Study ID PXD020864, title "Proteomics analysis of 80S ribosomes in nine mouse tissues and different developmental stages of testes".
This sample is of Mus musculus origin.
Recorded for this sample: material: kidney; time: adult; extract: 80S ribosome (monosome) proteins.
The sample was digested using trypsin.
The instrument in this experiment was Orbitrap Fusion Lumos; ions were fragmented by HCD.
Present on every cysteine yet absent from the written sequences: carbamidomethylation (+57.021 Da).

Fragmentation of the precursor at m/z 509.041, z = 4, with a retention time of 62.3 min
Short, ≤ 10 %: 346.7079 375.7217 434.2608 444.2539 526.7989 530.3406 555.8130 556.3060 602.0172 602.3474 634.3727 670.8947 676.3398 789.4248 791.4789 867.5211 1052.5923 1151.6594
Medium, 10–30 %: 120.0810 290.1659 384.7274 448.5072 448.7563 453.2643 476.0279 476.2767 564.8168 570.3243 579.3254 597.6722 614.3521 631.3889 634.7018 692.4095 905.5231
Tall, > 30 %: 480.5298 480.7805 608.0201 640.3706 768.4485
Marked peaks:
* 530.34 = y4
* 631.39 = y5
* 768.45 = y6
* 384.73 = y6++
* 867.52 = y7
* 434.26 = y7++
* 564.82 = y9++
* 614.35 = y10++
* 670.89 = y11++
* 570.32 = y14+++
* 608.02 = y15+++
* 640.37 = y16+++
* 480.53 = y16++++
* 905.52 = b8
* 453.26 = b8++
* 375.72 = y6-H2O++
* 555.81 = y9-H2O++
* 556.31 = y9-NH3++
* 676.34 = b6-NH3
* 789.42 = b7-NH3
* 444.25 = b8-H2O++
* 579.33 = PIRPD internal
* 692.41 = PIRPDI internal
* 120.08 = imm. F
* 480.78 = y16++++ isotope
Sequence: (+43.01)-APIRPDIVNFVHTNLRK (likely)